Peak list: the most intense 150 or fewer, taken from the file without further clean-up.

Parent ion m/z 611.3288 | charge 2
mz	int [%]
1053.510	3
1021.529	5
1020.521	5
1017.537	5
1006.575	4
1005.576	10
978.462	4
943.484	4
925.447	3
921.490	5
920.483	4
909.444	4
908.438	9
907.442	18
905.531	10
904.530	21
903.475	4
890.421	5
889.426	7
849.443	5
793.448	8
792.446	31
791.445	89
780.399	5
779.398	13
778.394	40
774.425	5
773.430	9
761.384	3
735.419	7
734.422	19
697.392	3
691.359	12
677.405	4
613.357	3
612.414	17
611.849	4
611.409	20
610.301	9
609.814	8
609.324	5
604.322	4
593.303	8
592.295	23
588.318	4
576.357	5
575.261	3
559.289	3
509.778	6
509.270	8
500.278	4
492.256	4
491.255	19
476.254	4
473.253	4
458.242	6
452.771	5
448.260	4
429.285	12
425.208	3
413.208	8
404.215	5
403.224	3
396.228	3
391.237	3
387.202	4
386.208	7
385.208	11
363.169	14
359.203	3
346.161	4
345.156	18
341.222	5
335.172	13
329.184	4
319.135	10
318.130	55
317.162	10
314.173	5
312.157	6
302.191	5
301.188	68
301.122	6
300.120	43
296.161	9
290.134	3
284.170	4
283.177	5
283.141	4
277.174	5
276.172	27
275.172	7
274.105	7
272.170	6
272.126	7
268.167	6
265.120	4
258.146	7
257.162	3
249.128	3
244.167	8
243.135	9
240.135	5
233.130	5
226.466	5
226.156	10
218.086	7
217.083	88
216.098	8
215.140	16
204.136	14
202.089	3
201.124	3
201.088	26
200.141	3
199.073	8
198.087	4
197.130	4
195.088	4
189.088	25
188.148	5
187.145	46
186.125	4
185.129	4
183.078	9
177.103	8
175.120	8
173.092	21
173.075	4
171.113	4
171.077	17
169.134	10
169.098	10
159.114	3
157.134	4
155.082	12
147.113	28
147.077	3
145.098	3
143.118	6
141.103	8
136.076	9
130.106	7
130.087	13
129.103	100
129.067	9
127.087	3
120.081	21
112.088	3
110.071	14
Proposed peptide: TDTLGGTFKPGK (high, 99%)
Modifications: none | Chemical formula: C54H88N14O18 | Intensity explained: 56% | Bonds covered: 10 of 11 | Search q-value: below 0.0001
Fragment annotation: immonium F (120.081), int. PG-28 (127.087), y1-18 (129.103), y1-17 (130.087), y1-18 isotope (130.106), int. LG-28 (143.118), y1 (147.113), int. PG (155.082), int. LG (171.113), y2-18 (186.125), int. TL-28 (187.145), int. TL-28 isotope (188.148), a2 (189.088), int. TL-18 (197.130), int. GGT-18 (198.087), b2-18 (199.073), y2 (204.136), int. TL (215.140), int. GGT (216.098), b2 (217.083), b2 isotope (218.086), int. KP (226.156), int. FK (276.172), int. FK isotope (277.174), y3-18 (283.177), a3 (290.134), b3-18 (300.120), b3-18 isotope (301.122), y3 (301.188), y3 isotope (302.191), b3 (318.130), b3 isotope (319.135), int. TLGG (329.184), y7-17^2 (359.203), int. GGTF (363.169), y8^2 (396.228), b4-18 (413.208), y4 (429.285), y9^2 (452.771), y5 (576.357), y6 (677.405), y7 (734.422), y7 isotope (735.419), y8-18 (773.430), y8 (791.445), y8 isotope (792.446), y8 2nd isotope (793.448), y9 (904.530), y9 isotope (905.531), y10 (1005.576), y10 isotope (1006.575)
Probably co-isolated: EALESVTSEQK (2+), giving b2 (201.088), y2 (275.172), b3 (314.173), y3 (404.215), y5 (592.295), y7 (778.394), y8 (907.442), y9 (1020.521)

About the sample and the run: Enzyme used for proteolysis: trypsin. Fragmentation was carried out by HCD.